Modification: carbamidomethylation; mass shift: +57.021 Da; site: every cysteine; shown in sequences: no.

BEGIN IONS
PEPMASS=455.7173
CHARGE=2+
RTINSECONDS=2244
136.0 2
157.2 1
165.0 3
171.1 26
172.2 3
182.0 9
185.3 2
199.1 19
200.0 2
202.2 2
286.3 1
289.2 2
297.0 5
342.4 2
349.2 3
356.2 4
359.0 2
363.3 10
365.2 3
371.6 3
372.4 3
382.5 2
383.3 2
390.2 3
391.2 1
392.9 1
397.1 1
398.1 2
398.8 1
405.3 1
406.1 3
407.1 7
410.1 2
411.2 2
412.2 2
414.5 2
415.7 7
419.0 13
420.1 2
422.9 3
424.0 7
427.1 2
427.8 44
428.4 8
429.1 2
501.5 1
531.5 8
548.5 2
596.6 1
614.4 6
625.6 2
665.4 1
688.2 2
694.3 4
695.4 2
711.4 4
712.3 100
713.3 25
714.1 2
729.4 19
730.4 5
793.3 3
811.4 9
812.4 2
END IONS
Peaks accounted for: 182.0: y1 +Y, 297.0: y2 +D, 712.3: y6, 811.4: y7 +V, 199.1: b2 +VV, 614.4: b6, 729.4: b7 +D, 694.3: y6-H2O, 793.3: y7-H2O, 711.4: b7-H2O, 171.1: a2, 713.3: y6+i, 730.4: b7+i, 812.4: y7+i
Possible sequences: {"VVSRGDDY": 0.99}
Organism: Schizosaccharomyces pombe
Precursor neutral mass: 909.420 Da
Order taken from the database: S3-D6

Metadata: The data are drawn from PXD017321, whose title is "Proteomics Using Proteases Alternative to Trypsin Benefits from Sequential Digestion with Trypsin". The biological source of the sample is Schizosaccharomyces pombe OY26. The sample: strain: oy26; material: whole cell lysate; extract: in-gel digest with GluC. Proteins were proteolysed with Glu-C. How were the spectra acquired? On LTQ Orbitrap Elite, using CID. Fragment m/z values are accurate only to about 0.5.